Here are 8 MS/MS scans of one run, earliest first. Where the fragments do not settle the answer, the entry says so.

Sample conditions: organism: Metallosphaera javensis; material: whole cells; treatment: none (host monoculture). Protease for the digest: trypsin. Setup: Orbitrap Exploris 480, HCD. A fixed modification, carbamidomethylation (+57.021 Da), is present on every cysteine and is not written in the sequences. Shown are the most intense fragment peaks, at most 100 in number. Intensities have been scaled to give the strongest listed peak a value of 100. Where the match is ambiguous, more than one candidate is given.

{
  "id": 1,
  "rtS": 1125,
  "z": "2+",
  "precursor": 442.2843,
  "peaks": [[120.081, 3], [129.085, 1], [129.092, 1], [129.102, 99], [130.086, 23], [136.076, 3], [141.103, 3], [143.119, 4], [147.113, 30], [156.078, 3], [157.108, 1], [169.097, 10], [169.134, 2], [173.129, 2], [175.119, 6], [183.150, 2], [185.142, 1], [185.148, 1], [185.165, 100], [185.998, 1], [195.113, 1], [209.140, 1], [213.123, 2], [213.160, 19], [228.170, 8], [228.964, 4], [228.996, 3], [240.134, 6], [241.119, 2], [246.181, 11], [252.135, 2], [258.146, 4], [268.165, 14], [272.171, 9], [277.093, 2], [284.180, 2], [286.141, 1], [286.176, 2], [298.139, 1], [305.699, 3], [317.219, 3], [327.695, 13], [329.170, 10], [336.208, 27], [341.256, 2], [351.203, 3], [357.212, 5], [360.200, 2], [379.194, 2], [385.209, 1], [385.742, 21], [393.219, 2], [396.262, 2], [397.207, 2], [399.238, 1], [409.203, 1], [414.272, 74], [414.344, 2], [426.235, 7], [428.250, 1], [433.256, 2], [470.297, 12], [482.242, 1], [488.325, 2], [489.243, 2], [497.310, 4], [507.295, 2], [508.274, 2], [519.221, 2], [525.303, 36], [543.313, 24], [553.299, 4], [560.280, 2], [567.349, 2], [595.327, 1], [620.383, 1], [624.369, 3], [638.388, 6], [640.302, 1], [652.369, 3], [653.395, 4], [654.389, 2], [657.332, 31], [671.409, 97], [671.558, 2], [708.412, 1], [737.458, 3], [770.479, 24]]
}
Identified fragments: none
Best hit: none found

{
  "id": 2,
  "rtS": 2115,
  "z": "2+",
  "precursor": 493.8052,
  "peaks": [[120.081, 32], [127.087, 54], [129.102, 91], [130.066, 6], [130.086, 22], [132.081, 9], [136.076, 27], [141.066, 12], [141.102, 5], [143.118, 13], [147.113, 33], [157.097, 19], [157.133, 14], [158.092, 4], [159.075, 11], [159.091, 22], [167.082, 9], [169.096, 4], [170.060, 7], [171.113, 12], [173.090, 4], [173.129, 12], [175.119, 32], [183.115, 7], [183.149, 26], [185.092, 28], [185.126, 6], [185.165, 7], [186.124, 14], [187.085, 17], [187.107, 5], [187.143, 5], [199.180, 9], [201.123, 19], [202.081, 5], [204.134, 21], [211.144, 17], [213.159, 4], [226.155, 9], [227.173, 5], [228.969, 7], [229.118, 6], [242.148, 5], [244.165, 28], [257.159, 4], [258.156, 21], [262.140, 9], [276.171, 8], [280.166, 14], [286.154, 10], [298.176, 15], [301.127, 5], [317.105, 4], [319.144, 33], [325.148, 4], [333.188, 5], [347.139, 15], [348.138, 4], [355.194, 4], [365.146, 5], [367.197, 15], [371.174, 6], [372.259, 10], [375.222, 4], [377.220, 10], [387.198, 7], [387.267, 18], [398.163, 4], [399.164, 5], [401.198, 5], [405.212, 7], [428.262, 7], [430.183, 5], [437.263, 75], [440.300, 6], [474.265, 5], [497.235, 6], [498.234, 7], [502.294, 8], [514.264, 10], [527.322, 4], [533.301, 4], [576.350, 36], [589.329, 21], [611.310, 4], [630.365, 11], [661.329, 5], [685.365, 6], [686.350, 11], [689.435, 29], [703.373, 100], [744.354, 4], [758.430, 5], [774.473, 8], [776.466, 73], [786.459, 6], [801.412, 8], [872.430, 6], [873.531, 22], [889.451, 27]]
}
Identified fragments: 147.113 (y1), 244.165 (y2), 372.259 (y3), 576.350 (y5), 689.435 (y6), 776.466 (y7), 437.263 (y8(2+)), 211.144 (b2), 298.176 (b3), 129.102 (y1-H2O), 130.086 (y1-NH3), 226.155 (y2-H2O), 428.262 (y8-H2O(2+)), 280.166 (b3-H2O), 183.149 (a2), 405.212 (SLGF internal), 630.365 (PSLGFK internal), 120.081 (F immonium)
Best hit: LPSLGFKPK, probability 99%
Formula: C48H79N11O11
Error: -0.2 ppm
Bonds covered: 7 of 8
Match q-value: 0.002
Termini: one end was not made by the enzyme

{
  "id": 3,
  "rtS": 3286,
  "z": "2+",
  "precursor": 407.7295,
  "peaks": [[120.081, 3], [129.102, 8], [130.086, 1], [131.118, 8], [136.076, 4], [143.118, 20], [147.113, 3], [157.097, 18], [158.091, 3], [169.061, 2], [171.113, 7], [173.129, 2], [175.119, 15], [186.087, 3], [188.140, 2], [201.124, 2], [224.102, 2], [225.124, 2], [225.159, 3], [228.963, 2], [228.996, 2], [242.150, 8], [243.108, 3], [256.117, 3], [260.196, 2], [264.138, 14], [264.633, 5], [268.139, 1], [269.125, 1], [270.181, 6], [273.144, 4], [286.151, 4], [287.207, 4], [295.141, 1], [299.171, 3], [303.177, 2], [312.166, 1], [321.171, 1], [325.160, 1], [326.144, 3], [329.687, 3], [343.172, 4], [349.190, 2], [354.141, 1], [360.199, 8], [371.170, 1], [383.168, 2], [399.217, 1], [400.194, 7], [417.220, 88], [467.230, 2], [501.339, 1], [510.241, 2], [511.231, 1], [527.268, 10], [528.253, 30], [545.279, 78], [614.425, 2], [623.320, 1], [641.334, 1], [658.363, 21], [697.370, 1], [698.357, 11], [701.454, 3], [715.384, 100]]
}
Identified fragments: 175.119 (y1), 303.177 (y2), 360.199 (y3), 417.220 (y4), 545.279 (y5), 273.144 (y5(2+)), 658.363 (y6), 329.687 (y6(2+)), 715.384 (y7), 157.097 (b2), 270.181 (b3), 158.091 (y1-NH3), 286.151 (y2-NH3), 343.172 (y3-NH3), 400.194 (y4-NH3), 528.253 (y5-NH3), 264.633 (y5-NH3(2+)), 641.334 (y6-NH3), 321.171 (y6-NH3(2+)), 698.357 (y7-NH3), 623.320 (b7-NH3), 129.102 (a2), 399.217 (precursor-NH3(2+)), 143.118 (GL-CO internal), 171.113 (GL internal), 186.087 (QG internal), 242.150 (LQ internal), 243.108 (QGG internal), 299.171 (GLQ internal), 371.170 (QGGQ internal)
Best hit: VGLQGGQR, probability 99%
Formula: C33H59N13O11
Error: -1.5 ppm
Bonds covered: 7 of 7
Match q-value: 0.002
Termini: one end was not made by the enzyme

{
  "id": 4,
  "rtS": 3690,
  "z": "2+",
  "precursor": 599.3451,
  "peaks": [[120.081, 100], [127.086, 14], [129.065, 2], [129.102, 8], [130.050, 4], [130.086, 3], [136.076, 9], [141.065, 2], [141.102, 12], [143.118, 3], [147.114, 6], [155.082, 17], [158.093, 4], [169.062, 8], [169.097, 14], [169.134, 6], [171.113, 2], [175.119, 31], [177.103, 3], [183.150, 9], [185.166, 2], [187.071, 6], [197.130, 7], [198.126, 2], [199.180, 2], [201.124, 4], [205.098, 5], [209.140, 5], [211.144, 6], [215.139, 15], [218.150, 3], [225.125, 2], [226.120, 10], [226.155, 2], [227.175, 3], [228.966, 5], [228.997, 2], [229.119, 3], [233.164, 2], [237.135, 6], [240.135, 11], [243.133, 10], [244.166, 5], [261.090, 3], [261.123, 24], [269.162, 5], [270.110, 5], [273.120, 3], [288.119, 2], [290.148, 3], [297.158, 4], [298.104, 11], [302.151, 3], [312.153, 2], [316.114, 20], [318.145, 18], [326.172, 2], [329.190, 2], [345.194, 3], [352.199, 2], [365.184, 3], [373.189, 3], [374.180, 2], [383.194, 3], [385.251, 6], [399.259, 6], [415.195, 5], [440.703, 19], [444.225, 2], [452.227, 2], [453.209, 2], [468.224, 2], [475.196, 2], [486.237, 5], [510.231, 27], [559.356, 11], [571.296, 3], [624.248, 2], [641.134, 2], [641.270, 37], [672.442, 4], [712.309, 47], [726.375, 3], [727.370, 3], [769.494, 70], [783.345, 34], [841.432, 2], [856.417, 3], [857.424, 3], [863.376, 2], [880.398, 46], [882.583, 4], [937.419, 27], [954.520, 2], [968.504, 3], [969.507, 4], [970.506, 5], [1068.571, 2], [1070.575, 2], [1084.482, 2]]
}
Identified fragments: none
Best hit: no confident match

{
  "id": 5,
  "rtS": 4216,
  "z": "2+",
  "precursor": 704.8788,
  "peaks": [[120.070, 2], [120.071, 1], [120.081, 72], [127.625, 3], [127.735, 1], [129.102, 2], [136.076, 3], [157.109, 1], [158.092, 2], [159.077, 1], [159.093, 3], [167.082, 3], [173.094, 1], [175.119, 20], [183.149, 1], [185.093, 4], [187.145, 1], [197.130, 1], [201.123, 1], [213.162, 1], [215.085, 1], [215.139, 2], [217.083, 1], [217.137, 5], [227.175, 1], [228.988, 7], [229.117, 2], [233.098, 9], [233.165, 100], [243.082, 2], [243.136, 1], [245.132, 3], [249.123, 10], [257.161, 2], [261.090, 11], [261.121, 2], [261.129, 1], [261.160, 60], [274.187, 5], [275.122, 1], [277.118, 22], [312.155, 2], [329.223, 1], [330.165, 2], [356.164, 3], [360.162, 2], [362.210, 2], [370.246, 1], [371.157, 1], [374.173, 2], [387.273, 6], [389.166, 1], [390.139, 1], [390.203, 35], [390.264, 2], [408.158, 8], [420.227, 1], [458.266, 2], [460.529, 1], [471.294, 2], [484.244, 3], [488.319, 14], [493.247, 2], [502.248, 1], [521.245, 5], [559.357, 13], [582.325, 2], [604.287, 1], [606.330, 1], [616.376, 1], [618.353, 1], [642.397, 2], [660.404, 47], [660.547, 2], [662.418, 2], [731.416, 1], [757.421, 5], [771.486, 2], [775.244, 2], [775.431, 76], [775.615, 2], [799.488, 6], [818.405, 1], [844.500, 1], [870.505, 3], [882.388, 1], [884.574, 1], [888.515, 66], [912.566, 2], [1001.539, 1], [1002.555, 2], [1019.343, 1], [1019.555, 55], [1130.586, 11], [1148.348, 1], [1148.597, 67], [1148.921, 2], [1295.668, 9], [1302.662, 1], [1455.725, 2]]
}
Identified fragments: 175.119 (y1), 274.187 (y2), 387.273 (y3), 488.319 (y4), 559.357 (y5), 660.404 (y6), 775.431 (y7), 888.515 (y8), 1019.555 (y9), 1148.597 (y10), 1295.668 (y11), 261.160 (b2), 390.203 (b3), 521.245 (b4), 157.109 (y1-H2O), 158.092 (y1-NH3), 257.161 (y2-NH3), 370.246 (y3-NH3), 471.294 (y4-NH3), 642.397 (y6-H2O), 757.421 (y7-H2O), 870.505 (y8-H2O), 1001.539 (y9-H2O), 1130.586 (y10-H2O), 233.165 (a2), 362.210 (a3), 493.247 (a4), 187.145 (TL-CO internal), 197.130 (TL-H2O internal), 201.123 (LD-CO internal), 215.139 (TL internal), 217.083 (DT internal), 217.137 (ML-CO internal), 229.117 (LD internal), 243.082 (EM-H2O internal), 245.132 (ML internal), 249.123 (FE-CO internal), 261.090 (EM internal), 277.118 (FE internal), 312.155 (LDT-H2O internal), 330.165 (LDT internal), 356.164 (EML-H2O internal), 360.162 (MLD internal), 374.173 (EML internal), 389.166 (DTAT internal), 408.158 (FEM internal), 120.081 (F immonium)
Best hit: LFEMLDTATLVR, probability 99%
Formula: C63H105N15O19S
Error: -0.1 ppm
Bonds covered: 11 of 11
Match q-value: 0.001

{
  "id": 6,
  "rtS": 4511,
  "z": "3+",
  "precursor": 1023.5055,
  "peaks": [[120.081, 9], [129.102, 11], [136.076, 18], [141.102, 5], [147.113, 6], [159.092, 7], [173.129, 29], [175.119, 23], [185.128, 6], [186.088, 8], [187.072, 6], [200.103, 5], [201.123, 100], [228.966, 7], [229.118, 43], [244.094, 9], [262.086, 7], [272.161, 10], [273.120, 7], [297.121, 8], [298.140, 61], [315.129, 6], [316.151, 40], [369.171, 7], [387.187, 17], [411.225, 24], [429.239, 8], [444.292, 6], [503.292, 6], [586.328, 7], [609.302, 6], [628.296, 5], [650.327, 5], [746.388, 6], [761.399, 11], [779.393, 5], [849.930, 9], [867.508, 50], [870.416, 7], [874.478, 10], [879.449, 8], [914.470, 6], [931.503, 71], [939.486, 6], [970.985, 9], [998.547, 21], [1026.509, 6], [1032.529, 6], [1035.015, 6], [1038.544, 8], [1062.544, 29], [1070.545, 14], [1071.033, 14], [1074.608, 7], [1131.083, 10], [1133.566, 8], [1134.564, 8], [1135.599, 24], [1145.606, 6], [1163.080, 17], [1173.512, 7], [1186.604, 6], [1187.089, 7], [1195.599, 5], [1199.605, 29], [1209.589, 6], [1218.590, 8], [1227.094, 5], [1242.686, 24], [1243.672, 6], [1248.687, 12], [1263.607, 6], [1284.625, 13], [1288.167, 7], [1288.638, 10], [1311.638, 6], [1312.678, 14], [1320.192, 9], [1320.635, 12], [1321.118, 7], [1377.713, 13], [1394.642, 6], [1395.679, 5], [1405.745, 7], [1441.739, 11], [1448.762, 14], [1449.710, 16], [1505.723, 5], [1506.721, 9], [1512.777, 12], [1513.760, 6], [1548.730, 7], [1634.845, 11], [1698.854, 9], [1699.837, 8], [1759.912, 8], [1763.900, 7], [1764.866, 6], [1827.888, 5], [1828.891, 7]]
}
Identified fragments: 175.119 (y1), 503.292 (y4), 650.327 (y5), 931.503 (y8), 1062.544 (y9), 1199.605 (y10), 1312.678 (y11), 1441.739 (y12), 1512.777 (y13), 1698.854 (y14), 849.930 (y14(2+)), 1827.888 (y15), 970.985 (y16(2+)), 1035.015 (y17(2+)), 1070.545 (y18(2+)), 1134.564 (y19(2+)), 1163.080 (y20(2+)), 1227.094 (y21(2+)), 1284.625 (y22(2+)), 229.118 (b2), 316.151 (b3), 429.239 (b4), 1209.589 (b22(2+)), 586.328 (y5-CH4SO), 746.388 (y6-NH3), 867.508 (y8-CH4SO), 914.470 (y8-NH3), 998.547 (y9-CH4SO), 1135.599 (y10-CH4SO), 1248.687 (y11-CH4SO), 1448.762 (y13-CH4SO), 1634.845 (y14-CH4SO), 1763.900 (y15-CH4SO), 1026.509 (y17-NH3(2+)), 1038.544 (y18-CH4SO(2+)), 1131.083 (y20-CH4SO(2+)), 1218.590 (y21-NH3(2+)), 1311.638 (y23-NH3(2+)), 298.140 (b3-H2O), 411.225 (b4-H2O), 201.123 (a2), 185.128 (LA internal), 186.088 (QG internal), 187.072 (AD internal), 200.103 (QA internal), 244.094 (DQ internal), 272.161 (SLA internal), 315.129 (ADQ internal), 387.187 (SLAD internal), 159.092 (W immonium), 1828.891 (y15 M+1)
Best hit: DISLADQGQAQLEWAELHMPALM[Oxidation]SIQR selected as M+1, probability 99%
Formula: C132H211N37O43S2
Bonds covered: 21 of 26
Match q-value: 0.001

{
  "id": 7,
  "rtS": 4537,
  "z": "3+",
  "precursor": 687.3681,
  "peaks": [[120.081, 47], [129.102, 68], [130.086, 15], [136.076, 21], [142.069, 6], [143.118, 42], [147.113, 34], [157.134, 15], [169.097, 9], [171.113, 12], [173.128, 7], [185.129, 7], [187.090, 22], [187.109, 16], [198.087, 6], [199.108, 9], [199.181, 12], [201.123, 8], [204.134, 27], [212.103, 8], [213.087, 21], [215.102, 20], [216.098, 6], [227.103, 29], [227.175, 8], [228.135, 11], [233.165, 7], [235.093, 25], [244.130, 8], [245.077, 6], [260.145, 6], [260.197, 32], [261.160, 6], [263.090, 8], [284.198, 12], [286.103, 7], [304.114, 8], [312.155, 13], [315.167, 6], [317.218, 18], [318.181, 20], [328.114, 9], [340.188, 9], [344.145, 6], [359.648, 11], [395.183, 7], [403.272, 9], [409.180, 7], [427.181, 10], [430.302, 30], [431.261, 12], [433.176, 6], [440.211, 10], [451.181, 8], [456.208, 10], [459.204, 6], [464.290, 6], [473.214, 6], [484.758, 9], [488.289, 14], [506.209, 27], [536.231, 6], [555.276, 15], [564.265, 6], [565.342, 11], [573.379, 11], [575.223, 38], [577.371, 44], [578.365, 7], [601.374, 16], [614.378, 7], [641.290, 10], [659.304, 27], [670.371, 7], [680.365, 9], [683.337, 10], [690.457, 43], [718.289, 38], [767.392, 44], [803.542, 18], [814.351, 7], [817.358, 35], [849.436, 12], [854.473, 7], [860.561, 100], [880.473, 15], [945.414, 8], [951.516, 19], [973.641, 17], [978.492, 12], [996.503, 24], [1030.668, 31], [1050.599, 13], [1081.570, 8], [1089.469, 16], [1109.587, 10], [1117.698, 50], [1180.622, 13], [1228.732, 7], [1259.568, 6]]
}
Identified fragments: 147.113 (y1), 204.134 (y2), 317.218 (y3), 464.290 (y4), 680.365 (y6), 767.392 (y7), 880.473 (y8), 951.516 (y9), 849.436 (b7), 996.503 (b8), 1109.587 (b9), 1180.622 (b10), 129.102 (y1-H2O), 130.086 (y1-NH3), 187.109 (y2-NH3), 978.492 (b8-H2O), 201.123 (a2), 286.103 (SDT-H2O internal), 304.114 (SDT internal), 318.181 (FIG internal), 451.181 (SDTF internal), 120.081 (F immonium), 136.076 (Y immonium)
Best hit: IDEYVK[Methyl]SFIAISDTFIGK, probability 45%; alternatively ID[Methyl]EYVKSFIAISDTFIGK, probability 30%; alternatively IDE[Methyl]YVKSFIAISDTFIGK, probability 15%

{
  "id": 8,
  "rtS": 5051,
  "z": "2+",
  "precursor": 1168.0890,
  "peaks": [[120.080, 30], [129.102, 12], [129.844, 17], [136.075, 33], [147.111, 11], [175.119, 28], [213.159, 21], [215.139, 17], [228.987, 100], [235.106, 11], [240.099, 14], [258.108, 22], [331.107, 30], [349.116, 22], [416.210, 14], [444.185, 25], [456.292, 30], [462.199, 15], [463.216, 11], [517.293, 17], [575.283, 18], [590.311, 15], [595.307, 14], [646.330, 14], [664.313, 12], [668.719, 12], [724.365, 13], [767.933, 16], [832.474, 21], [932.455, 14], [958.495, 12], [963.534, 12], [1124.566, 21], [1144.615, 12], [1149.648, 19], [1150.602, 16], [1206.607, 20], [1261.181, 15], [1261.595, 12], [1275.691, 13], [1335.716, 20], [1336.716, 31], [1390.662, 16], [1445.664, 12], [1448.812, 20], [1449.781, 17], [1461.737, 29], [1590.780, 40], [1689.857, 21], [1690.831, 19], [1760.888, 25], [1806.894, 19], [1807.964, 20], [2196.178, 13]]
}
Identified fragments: 147.111 (y1), 517.293 (y5), 832.474 (y8), 1461.737 (y14), 1590.780 (y15), 1689.857 (y16), 1760.888 (y17), 1124.566 (y21(2+)), 349.116 (b3), 462.199 (b4), 575.283 (b5), 129.102 (y1-H2O), 1144.615 (y11-NH3), 331.107 (b3-H2O), 444.185 (b4-H2O)
Best hit: SCTLLAVEAN[Deamidated]NSEITTIEGLAK, probability 85%; alternatively SCTLLAVEANN[Deamidated]SEITTIEGLAK, probability 10%
Formula: C98H167N25O38S
Error: +0.4 ppm
Bonds covered: 10 of 21
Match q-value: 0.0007